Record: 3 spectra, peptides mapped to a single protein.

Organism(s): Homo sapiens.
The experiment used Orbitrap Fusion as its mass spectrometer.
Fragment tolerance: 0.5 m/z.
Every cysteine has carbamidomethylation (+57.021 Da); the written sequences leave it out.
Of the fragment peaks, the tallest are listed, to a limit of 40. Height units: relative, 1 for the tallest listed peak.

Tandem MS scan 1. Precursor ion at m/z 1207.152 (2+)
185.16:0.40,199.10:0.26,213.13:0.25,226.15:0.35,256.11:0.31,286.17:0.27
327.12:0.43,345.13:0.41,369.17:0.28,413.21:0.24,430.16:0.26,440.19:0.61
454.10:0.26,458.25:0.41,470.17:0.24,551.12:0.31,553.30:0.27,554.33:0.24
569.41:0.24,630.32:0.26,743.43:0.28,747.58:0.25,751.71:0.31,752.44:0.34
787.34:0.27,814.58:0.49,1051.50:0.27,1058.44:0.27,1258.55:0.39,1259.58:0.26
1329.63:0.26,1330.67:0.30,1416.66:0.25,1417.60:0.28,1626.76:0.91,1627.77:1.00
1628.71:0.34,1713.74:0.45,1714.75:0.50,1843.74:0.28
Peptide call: TATALLESPLSATVEDALQSFLK(+8)
How sure: almost certain, 99%
Next best: none
Peak assignments: b3-H2O at 256.11, b4-H2O at 327.12, b4 at 345.13, a5 at 430.16, b5-H2O at 440.19, b5 at 458.25, b6-H2O at 553.30, y5 at 630.32, y6 at 743.43, b8 at 787.34, y7 at 814.58, y9 at 1058.44, y11 at 1258.55, y11 13C at 1259.58, y12 at 1329.63, y13 at 1416.66, y13 13C at 1417.60, y15 at 1626.76, y15 13C at 1627.77, y16 at 1713.74, y16 13C at 1714.75

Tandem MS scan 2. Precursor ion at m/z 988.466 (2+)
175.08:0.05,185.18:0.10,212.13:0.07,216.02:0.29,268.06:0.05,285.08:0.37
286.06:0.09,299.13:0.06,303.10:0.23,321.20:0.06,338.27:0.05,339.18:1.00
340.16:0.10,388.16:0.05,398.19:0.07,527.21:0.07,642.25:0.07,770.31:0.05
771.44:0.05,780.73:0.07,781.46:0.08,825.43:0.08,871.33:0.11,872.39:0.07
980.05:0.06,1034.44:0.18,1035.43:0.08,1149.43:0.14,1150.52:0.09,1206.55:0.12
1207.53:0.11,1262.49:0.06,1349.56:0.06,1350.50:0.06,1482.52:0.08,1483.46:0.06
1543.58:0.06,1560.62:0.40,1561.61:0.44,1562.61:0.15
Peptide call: SQSLPNSLDYTQTSDPGR(+10)
How sure: almost certain, 99%
Next best: none
Peak assignments: y1 at 185.18, b2 at 216.02, b3-H2O at 285.08, b3 at 303.10, y3-H2O at 321.20, y3 at 339.18, a4 at 388.16, b4-H2O at 398.19, y6 at 642.25, y7 at 770.31, y14++ at 780.73, y8 at 871.33, y8 13C at 872.39, y9 at 1034.44, y9 13C at 1035.43, y10 at 1149.43, y10 13C at 1150.52, b11 at 1206.55, b11 13C at 1207.53, y11 at 1262.49, y12 at 1349.56, y14-NH3 at 1543.58, y14 at 1560.62, y14 13C at 1561.61

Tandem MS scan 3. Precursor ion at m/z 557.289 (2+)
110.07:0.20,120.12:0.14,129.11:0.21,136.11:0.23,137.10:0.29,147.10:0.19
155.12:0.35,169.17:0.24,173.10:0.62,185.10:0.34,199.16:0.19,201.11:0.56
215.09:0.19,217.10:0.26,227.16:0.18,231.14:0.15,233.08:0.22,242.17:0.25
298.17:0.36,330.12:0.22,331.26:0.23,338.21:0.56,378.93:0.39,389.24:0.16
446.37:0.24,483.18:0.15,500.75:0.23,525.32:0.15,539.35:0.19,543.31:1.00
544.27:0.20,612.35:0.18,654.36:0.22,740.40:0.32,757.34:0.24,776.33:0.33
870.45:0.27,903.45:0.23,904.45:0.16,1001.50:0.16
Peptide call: AEELQPGFSK(+8)
How sure: almost certain, 99%
Next best: none
Peak assignments: F immonium at 120.12, y1-H2O at 137.10, y1 at 155.12, a2 at 173.10, b2 at 201.11, y2 at 242.17, b3 at 330.12, y3 at 389.24, y4 at 446.37, y5-H2O at 525.32, y5 at 543.31, y5 13C at 544.27, y6-NH3 at 654.36

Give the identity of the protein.
Regulator of microtubule dynamics protein 3 (RMDN3, Q96TC7).

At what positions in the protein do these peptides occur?
SQSLPNSLDYTQTSDPGR (44-61), TATALLESPLSATVEDALQSFLK (386-408), AEELQPGFSK (409-418).

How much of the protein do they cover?
11% (51 of 470 residues).